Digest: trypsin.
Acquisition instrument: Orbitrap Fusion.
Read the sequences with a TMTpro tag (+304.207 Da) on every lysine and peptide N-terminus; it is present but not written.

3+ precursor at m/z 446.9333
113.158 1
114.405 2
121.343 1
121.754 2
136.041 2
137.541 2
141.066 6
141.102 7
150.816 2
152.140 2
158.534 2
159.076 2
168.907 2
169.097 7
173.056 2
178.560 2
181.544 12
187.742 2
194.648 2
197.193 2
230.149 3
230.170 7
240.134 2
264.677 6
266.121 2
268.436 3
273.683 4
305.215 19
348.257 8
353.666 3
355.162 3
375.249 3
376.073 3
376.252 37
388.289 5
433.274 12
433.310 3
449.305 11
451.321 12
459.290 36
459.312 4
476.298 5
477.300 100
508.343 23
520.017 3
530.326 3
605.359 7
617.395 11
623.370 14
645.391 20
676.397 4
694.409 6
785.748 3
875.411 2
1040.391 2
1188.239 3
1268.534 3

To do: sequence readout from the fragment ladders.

The neutral mass is 1337.778 Da for the 3+ precursor at m/z 446.9333.

Start at 19.018 (water plus a proton) and follow the y series from the C-terminus:
y1 451.321: +432.303 = K(+304.21)
y2 508.343: +57.022 = G
y3 623.370: +115.027 = D
y4 694.409: +71.039 = A
From: last y ion; to: whole peptide (MH+); difference: 644.38 = a gap, not read here

In the b series, reading runs from the N-terminus and begins at a proton (1.007):
b1 376.252: +375.245 = A with the terminal +304.21
b2 477.300: +101.048 = T
b4 645.391: +168.091 = a gap (could be A + P, in either order)

That gives AT<gap 168.091>ADGK; these steps do not settle the rest.

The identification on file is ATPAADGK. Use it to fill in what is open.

168.091 Da is PA, whose residues add up to 168.090.
Peptide mass: 1337.780 Da (calculated).

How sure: very strong, 99%
Matched peaks:
* 477.300 = b2
* 376.252 = b1
* 459.290 = b2-H2O
* 508.343 = y2
* 645.391 = b4
* 305.215 = cleaved tag
* 623.370 = y3
* 451.321 = y1
* 449.305 = a2
* 617.395 = a4
* 348.257 = a1
* 141.102 = int. PA-CO
* 169.097 = int. PA
* 605.359 = y3-H2O
* 694.409 = y4
* 676.397 = y4-H2O
* 433.310 = y1-H2O
* 355.162 = int. PAAD
* 240.134 = int. PAA
* 173.056 = int. DG